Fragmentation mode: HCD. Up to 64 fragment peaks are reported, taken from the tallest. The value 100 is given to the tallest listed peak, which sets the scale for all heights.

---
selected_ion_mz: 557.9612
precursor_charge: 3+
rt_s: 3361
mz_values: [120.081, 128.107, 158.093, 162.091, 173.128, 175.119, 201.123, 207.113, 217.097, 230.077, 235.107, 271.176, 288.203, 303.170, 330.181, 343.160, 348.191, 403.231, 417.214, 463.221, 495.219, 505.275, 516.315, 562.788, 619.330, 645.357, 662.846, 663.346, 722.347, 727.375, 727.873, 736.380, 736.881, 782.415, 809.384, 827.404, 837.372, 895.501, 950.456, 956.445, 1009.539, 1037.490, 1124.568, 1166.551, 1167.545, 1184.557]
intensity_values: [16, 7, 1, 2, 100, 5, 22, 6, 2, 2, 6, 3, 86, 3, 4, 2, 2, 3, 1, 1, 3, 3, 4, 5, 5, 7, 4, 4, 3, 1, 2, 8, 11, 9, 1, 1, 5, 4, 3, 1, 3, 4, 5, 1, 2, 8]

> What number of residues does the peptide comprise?
Number of residues: 14.

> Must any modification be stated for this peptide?
Yes. What should be reported: deamidation on N6.

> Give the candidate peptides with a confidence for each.
1) SIFSLN(deam)NLHELDLR [firm, 99%]

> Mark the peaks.
175.12 [y1] | 288.20 [y2] | 403.23 [y3] | 516.32 [y4] | 645.36 [y5] | 782.42 [y6] | 895.50 [y7] | 1009.54 [y8] | 505.28 [y8^2] | 1124.57 [y9] | 562.79 [y9^2] | 619.33 [y10^2] | 662.85 [y11^2] | 736.38 [y12^2] | 201.12 [b2] | 348.19 [b3] | 158.09 [y1-NH3] | 271.18 [y2-NH3] | 727.38 [y12-H2O^2] | 727.87 [y12-NH3^2] | 330.18 [b3-H2O] | 417.21 [b4-H2O] | 173.13 [a2] | 207.11 [internal FS-CO] | 217.10 [internal FS-H2O] | 230.08 [internal N(deam)N] | 235.11 [internal FS] | 343.16 [internal LN(deam)N] | 463.22 [internal FSLN(deam)] | 495.22 [internal HELD] | 120.08 [immonium F] | 663.35 [y11^2 13C] | 736.88 [y12^2 13C]

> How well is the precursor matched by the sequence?
The mass error is -0.6 ppm, as the calculated m/z is 557.9615.

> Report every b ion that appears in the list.
b2 and b3.

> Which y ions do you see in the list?
y1, y2, y3, y4, y5, y6, y7, y8, y9, y10, y11 and y12.

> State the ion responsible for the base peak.
The m/z 173.128 peak is a2, meaning the first 2 residues (SI), charge 1+, minus CO.